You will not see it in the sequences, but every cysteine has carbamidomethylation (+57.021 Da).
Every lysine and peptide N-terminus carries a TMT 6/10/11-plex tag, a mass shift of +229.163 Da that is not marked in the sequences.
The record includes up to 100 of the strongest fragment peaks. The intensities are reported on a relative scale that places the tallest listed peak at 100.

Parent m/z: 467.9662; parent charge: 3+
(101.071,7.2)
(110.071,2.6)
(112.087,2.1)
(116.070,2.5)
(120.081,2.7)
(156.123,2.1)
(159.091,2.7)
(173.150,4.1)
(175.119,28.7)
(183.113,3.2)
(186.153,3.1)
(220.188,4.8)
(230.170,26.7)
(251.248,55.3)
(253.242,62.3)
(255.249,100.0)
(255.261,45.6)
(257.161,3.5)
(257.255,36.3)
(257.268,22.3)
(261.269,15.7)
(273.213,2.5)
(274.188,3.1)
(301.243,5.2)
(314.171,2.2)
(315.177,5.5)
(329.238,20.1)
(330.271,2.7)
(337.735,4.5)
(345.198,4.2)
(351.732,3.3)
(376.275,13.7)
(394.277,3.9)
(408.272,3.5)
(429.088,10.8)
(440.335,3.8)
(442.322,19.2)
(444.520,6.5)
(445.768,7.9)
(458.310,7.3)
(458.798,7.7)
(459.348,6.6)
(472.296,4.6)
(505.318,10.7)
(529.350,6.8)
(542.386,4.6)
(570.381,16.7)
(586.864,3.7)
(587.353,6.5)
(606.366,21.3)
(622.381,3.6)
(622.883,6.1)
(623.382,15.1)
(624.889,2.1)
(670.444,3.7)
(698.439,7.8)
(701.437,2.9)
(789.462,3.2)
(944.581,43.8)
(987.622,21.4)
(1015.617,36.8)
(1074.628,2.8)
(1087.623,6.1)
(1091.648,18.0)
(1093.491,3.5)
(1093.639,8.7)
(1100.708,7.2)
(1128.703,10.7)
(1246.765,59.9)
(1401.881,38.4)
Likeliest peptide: DKLEALVR (very high)
Modifications: only the fixed ones | Molecular formula: C57[13C]8H114N14[15N]2O17 | Theoretical neutral mass: 1400.8757 Da | Precursor mass error: +0.8 ppm | Cleavages seen: 7 of 7 | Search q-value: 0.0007 | From protein: Dipeptidyl peptidase 3 (A0A3Q2E713) | Protein positions: 121-128 | Species: Cyprinodon variegatus | Order not fixed by the main ion series: none
Peak labels: b4 = 944.581, precursor = 1401.881, b5 = 1015.617, y1 = 175.119, intact tag = 230.170, a5 = 987.622, b6 = 1128.703, y4 = 458.310, a6 = 1100.708, y7^2+ = 529.350, y5 = 587.353, b1 = 345.198, y2-NH3 = 257.161, b3^2+ = 408.272, b2^2+ = 351.732, y2 = 274.188, imm. R-NH3 = 112.087

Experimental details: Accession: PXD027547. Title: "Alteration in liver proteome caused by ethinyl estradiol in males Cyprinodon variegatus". Organism(s): Cyprinodon variegatus. Recorded for this sample: run type: fraction series; material: liver; sex: male; TMT mix: 5 ethinyl estradiol 100 ng/L pools and 5 solvent control (DMSO) pools; time: 7 days exposure. Protease used: trypsin. Spectra from LTQ Orbitrap Elite.